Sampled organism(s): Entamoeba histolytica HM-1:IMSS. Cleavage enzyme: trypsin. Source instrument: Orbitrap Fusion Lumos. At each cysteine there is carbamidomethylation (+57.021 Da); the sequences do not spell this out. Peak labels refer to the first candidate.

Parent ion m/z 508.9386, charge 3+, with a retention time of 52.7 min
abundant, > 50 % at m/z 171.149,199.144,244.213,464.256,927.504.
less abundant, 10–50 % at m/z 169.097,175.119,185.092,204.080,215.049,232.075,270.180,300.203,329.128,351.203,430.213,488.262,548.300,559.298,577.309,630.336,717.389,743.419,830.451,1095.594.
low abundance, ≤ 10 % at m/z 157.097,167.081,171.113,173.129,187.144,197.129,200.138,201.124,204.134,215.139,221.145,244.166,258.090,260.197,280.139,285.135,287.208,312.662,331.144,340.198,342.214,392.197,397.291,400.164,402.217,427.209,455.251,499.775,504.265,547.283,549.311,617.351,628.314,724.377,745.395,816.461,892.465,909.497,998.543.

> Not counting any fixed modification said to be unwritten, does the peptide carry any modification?
Nope.

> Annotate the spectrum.
* 204.134 = y2+ +GK
* 351.203 = y3+ +F
* 488.262 = y4+ +H
* 559.298 = y5+ +A
* 630.336 = y6+ +A
* 743.419 = y7+ +I
* 830.451 = y8+ +S
* 927.504 = y9+ +P
* 464.256 = y9++
* 998.543 = y10+ +A
* 499.775 = y10++
* 1095.594 = y11+ +P
* 548.300 = y11++
* 628.314 = y12++ +C
* 199.144 = b2+ +VV
* 270.180 = b3+ +A
* 430.213 = b4+ +C
* 909.497 = y9-H2O+
* 455.251 = y9-H2O++
* 171.149 = a2+
* 402.217 = a4+
* 157.097 = int. PS-CO
* 167.081 = int. PS-H2O
* 169.097 = int. PA
* 171.113 = int. VA
* 173.129 = int. SI-CO
* 185.092 = int. PS
* 201.124 = int. SI
* 204.080 = int. AC-CO
* 232.075 = int. AC
* 258.090 = int. CP
* 280.139 = int. AAH
* 285.135 = int. HF
* 329.128 = int. ACP
* 331.144 = int. VAC
* 400.164 = int. ACPA
* 427.209 = int. AAHF
* 577.309 = int. PSIAAH

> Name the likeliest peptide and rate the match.
VVACPAPSIAAHFGK
Match confidence: very high, 99%

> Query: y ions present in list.
y2, y3, y4, y5, y6, y7, y8, y9, y10, y11 and y12.